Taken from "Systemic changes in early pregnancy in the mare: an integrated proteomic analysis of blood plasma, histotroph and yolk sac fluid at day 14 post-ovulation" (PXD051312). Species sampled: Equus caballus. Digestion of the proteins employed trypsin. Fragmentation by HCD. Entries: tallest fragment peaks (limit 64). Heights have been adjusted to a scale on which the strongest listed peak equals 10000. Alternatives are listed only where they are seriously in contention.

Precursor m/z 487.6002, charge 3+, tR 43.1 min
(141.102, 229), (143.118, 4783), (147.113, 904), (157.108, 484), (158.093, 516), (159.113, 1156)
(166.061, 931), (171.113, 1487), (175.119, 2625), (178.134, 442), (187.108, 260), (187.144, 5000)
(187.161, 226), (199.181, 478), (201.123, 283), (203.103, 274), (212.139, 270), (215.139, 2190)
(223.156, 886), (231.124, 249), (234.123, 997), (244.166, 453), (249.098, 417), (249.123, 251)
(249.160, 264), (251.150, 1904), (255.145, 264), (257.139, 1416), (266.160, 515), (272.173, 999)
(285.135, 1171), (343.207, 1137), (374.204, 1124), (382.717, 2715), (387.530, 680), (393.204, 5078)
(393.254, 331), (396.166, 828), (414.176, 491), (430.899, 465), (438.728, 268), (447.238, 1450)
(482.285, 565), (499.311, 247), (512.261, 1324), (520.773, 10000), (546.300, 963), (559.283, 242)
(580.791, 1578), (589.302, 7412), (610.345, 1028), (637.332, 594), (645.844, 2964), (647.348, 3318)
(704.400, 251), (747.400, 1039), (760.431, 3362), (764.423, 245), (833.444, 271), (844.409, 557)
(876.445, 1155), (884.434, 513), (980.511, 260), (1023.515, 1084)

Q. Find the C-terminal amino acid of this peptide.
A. Arginine, symbol R.

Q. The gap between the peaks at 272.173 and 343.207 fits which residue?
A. The separation is 71.034, consistent with alanine (A) at residue mass 71.037.

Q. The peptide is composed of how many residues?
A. Peptide length = 12 residues.

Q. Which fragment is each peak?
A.
175.12 y1 +R
272.17 y2 +P
343.21 y3 +A
499.31 y4 +R
764.42 y6 +HQ
382.72 y6^2+
447.24 y7^2+ +E
520.77 y8^2+ +F
589.30 y9^2+ +H
393.20 y9^3+
645.84 y10^2+ +L
430.90 y10^3+
171.11 b2 +GL
157.11 y1-18
158.09 y1-17
255.15 y2-17
482.29 y4-17
610.35 y5-17
747.40 y6-17
374.20 y6-17^2+
876.45 y7-17
438.73 y7-17^2+
1023.52 y8-17
512.26 y8-17^2+
580.79 y9-17^2+
637.33 y10-17^2+
143.12 a2
223.16 internal-LH-28
251.15 internal-LH
257.14 internal-HF-28
285.14 internal-HF
396.17 internal-HFE-18
414.18 internal-HFE

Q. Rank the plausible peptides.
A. GLLHFEHQRAPR
Conf.: 99%
Close rivals: n/a